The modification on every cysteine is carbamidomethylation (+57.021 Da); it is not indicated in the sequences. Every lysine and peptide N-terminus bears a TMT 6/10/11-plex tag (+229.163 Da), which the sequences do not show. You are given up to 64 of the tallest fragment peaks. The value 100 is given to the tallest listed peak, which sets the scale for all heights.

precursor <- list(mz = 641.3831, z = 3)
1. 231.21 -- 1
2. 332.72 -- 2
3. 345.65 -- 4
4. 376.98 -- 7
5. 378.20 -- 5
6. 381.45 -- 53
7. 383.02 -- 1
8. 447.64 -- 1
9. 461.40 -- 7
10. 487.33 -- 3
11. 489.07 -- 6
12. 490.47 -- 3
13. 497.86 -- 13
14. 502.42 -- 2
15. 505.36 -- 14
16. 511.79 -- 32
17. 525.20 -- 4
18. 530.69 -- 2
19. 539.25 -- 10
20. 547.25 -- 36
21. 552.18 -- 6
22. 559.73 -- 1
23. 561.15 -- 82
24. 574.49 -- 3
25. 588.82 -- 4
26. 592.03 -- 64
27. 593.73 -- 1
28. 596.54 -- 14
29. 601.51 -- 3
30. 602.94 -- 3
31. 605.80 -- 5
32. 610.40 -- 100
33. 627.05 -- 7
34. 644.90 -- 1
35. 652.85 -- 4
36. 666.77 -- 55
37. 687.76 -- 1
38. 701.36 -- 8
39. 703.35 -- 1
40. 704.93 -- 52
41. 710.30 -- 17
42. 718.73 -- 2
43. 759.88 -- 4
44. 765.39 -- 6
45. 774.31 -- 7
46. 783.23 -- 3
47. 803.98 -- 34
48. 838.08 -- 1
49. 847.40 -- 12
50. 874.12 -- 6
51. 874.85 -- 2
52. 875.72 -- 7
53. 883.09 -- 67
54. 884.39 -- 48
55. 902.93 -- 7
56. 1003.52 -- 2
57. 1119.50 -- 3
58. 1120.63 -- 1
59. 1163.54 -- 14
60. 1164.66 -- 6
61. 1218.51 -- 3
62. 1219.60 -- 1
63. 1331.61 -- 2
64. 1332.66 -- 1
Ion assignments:
704.93: y4
803.98: y5
902.93: y6
759.88: b3
666.77: b8^2
710.30: b9^2
774.31: b10^2
701.36: b9-H2O^2
765.39: b10-H2O^2
Possible peptides:
1. GKDCTVVISQK: 98%
Modified residues: only the fixed ones; Precursor mass error: -0.0 ppm; Share of listed intensity explained: 22%; Backbone bonds with an ion: 7 of 10; Protein match: Proteasome subunit alpha type-1 (SCL1, P21243); Location: 47-57; Precursor neutral mass: 1921.127 Da; Order taken from the database: G1-D3, C4-T5

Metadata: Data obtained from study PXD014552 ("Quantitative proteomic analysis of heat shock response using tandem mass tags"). This one is from Saccharomyces cerevisiae. Reduction (TCEP), alkylation (iodoacetamide), chloroform-methanol cleanup, trypsin digestion, Sep-Pak desalting, TMT 2-plex labelling, basic-pH C18 fractionation into super-fractions, nano-LC C18 on Orbitrap Fusion/Lumos with CID MS2 ion trap and SPS-HCD MS3 (multinotch). Recorded for this sample: run type: fraction series; method: TMT 2-plex, multinotch SPS-MS3, Orbitrap Fusion; fraction: fraction 1. MS2 resolution: low (0.5 m/z tolerance).